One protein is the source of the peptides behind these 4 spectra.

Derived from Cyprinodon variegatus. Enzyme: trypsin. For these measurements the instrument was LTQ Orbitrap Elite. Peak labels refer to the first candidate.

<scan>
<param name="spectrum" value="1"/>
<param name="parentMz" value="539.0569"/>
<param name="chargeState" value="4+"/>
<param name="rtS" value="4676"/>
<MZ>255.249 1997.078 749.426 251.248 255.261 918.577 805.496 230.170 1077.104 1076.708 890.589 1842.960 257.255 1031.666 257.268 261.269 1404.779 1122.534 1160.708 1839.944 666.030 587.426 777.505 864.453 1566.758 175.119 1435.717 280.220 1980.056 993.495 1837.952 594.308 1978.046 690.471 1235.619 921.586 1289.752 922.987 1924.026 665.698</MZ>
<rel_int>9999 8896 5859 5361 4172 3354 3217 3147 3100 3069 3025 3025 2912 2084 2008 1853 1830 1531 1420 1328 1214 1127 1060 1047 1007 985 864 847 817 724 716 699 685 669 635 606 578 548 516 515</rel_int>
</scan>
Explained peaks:
175.119,y1
749.426,y4
864.453,y5
993.495,y6
1122.534,y7
1235.619,y8
1435.717,y10
1566.758,y11
587.426,b1
805.496,b3
918.577,b4
1031.666,b5
1160.708,b6
1289.752,b7
1404.779,b8
690.471,a2
777.505,a3
890.589,a4
1077.104,p++
230.170,intact tag
Match: [TMT6plex]-K[TMT6plex]MSLIEEDGC[Carbamidomethyl]K[TMT6plex]R
Est. probability: 0.99
Alternative assignments: none in contention

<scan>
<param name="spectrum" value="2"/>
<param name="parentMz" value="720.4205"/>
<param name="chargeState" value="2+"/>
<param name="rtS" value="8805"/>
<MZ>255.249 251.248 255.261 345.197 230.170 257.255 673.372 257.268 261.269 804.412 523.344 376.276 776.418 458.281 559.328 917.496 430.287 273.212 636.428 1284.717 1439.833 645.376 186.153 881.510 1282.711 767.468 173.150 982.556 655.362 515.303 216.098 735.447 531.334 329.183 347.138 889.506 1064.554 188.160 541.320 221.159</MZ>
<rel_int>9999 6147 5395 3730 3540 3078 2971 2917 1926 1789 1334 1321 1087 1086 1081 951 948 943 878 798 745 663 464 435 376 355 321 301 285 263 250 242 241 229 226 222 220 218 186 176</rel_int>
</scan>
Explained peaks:
376.276,y1
523.344,y2
636.428,y3
767.468,y4
881.510,y5
982.556,y6
345.197,b1
458.281,b2
559.328,b3
673.372,b4
804.412,b5
917.496,b6
1064.554,b7
541.320,b3-H2O
655.362,b4-H2O
430.287,a2
531.334,a3
645.376,a4
776.418,a5
889.506,a6
1439.833,p
329.183,internal-LTN
347.138,internal-TNM
230.170,intact tag
Match: [TMT6plex]-DLTNMLFK[TMT6plex]
Est. probability: 0.99
Alternative assignments: none in contention

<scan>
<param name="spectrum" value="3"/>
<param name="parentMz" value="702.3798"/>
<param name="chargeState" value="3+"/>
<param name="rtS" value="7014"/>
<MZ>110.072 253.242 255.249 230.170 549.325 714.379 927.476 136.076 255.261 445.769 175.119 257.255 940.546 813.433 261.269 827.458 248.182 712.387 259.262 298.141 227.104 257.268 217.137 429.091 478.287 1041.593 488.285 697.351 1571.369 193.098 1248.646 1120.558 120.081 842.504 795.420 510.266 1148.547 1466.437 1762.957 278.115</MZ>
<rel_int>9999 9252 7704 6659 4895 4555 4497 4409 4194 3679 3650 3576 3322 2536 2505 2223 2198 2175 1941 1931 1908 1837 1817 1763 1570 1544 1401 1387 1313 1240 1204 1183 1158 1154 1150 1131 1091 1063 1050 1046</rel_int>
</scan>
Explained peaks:
175.119,y1
488.285,y4
714.379,y6
827.458,y7
940.546,y8
1041.593,y9
478.287,b2
549.325,b3
712.387,b4
813.433,b5
927.476,b6
697.351,y6-NH3
795.420,b5-H2O
1148.547,b8-NH3
227.104,internal-PE
298.141,internal-PEA
110.072,Imm-H
120.081,Imm-F
136.076,Imm-Y
230.170,intact tag
Match: [TMT6plex]-TFAYTNHTILPEALER
Est. probability: 0.99
Alternative assignments: none in contention

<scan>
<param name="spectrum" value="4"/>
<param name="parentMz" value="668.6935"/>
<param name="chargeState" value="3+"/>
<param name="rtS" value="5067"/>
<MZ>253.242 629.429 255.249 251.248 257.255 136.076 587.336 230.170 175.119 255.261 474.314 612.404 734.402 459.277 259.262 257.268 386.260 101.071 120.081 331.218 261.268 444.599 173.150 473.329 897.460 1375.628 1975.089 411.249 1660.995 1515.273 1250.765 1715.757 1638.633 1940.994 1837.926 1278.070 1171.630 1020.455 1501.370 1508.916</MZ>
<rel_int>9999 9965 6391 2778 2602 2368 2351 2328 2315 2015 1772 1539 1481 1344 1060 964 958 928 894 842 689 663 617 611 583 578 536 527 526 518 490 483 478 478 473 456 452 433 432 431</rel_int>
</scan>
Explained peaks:
175.119,y1
629.429,y3
331.218,b1
459.277,b2
587.336,b3
734.402,b4
897.460,b5
1375.628,b9
612.404,y3-NH3
101.071,Imm-Q
120.081,Imm-F
136.076,Imm-Y
230.170,intact tag
Match: [TMT6plex]-TQQFYYEADPK[TMT6plex]R
Est. probability: 0.99
Alternative assignments: none in contention

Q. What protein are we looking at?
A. Alpha-1,4 glucan phosphorylase (A0A3Q2CIL7).

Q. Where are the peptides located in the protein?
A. TQQFYYEADPKR (116-127), TFAYTNHTILPEALER (415-430), KMSLIEEDGCKR (471-482), DLTNMLFK (804-811).

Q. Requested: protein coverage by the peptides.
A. Coverage by residue: 48 of 898 (5%).